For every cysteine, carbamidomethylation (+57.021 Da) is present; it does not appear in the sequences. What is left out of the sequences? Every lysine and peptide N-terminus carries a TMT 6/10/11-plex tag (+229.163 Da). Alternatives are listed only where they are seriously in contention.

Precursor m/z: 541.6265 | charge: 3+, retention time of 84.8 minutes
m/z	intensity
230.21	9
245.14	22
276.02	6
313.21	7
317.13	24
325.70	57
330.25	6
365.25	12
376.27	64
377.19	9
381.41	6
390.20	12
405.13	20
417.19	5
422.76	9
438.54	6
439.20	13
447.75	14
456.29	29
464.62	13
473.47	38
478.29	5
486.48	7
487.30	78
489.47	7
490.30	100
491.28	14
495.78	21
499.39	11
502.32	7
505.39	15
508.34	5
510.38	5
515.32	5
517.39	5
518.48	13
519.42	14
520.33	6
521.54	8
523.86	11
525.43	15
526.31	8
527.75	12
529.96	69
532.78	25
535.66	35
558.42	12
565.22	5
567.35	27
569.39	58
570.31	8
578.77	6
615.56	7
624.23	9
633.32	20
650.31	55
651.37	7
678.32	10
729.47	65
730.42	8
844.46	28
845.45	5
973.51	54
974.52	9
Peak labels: y3^2 (325.70) | b4^2 (365.25) | y1 (376.27) | y1 M+1 (377.19) | y4^2 (390.20) | b5^2 (422.76) | y5^2 (447.75) | b2 (456.29) | b6-H2O^2 (478.29) | b6^2 (487.30) | y2 (490.30) | y2 M+1 (491.28) | y6^2 (527.75) | parent-H2O^3 (535.66) | b7-H2O^2 (558.42) | b7^2 (567.35) | b3 (569.39) | b3 M+1 (570.31) | b8^2 (624.23) | y3-NH3 (633.32) | y3 (650.31) | y3 M+1 (651.37) | b4 (729.47) | b4 M+1 (730.42) | b5 (844.46) | b5 M+1 (845.45) | b6 (973.51) | b6 M+1 (974.52)
Leading candidate: LILCDECNK
Match probability: 99%
Precursor error: +0.2 ppm
Share of listed intensity explained: 64%
Bonds covered: 7 of 8
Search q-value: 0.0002
Order not fixed by the main ion series: L1-I2

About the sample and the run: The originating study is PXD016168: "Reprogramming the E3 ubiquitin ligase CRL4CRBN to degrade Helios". The sample is from Homo sapiens. Recorded for this sample: run type: fraction series; strain: Jurkat; material: cells; health: T-cell acute lymphoblastic leukemia cell line; time: 4 hours; tmt channels: vehicle (DMSO) x3, ALV1 1 µM, ALV2 1 µM; fraction: 1. The protease used was trypsin. For these measurements the instrument was Orbitrap Fusion Lumos and fragmentation was done by CID. The fragment scans are low resolution (about ±0.5 m/z).